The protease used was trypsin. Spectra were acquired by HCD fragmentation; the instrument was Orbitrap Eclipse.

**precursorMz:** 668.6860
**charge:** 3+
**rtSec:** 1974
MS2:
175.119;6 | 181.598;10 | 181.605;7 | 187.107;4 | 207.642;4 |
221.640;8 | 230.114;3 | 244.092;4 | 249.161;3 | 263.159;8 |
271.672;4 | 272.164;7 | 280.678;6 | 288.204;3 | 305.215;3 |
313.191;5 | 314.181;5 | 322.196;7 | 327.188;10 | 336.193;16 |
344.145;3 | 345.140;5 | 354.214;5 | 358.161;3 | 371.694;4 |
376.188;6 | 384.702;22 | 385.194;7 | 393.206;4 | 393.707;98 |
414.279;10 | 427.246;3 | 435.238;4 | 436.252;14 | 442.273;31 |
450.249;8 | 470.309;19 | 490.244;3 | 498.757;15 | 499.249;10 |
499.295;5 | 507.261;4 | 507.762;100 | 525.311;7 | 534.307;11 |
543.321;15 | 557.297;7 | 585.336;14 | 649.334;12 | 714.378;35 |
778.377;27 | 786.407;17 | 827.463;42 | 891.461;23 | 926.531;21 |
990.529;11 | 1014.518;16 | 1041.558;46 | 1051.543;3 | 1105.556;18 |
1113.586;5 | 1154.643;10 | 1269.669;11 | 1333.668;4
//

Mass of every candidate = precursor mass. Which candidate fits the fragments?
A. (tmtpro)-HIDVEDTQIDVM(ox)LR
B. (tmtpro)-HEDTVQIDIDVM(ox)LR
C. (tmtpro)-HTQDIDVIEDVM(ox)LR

Result: C, (tmtpro)-HTQDIDVIEDVM(ox)LR.

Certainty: 0.99
Interpreted peaks: 175.119 y1; 221.640 b1²⁺; 230.114 internal TQ; 244.092 internal QD; 263.159 b2-H2O²⁺; 272.164 b2²⁺; 288.204 y2; 305.215 cleaved tag; 327.188 b3-H2O²⁺; 336.193 b3²⁺; 344.145 internal DID; 345.140 internal TQD; 358.161 internal IED; 384.702 b4-H2O²⁺; 385.194 b4-NH3²⁺; 393.707 b4²⁺; 414.279 a1; 435.238 y3; 442.273 b1; 450.249 b5²⁺; 470.309 y4-CH4SO; 498.757 b6-H2O²⁺; 499.249 b6-NH3²⁺; 507.762 b6²⁺; 525.311 b2-H2O; 534.307 y4; 543.321 b2; 557.297 b7²⁺; 585.336 y5-CH4SO; 649.334 y5; 714.378 y6-CH4SO; 778.377 y6; 786.407 b4; 827.463 y7-CH4SO; 891.461 y7; 926.531 y8-CH4SO; 990.529 y8; 1014.518 b6; 1041.558 y9-CH4SO; 1105.556 y9; 1113.586 b7; 1154.643 y10-CH4SO; 1269.669 y11-CH4SO; 1333.668 y11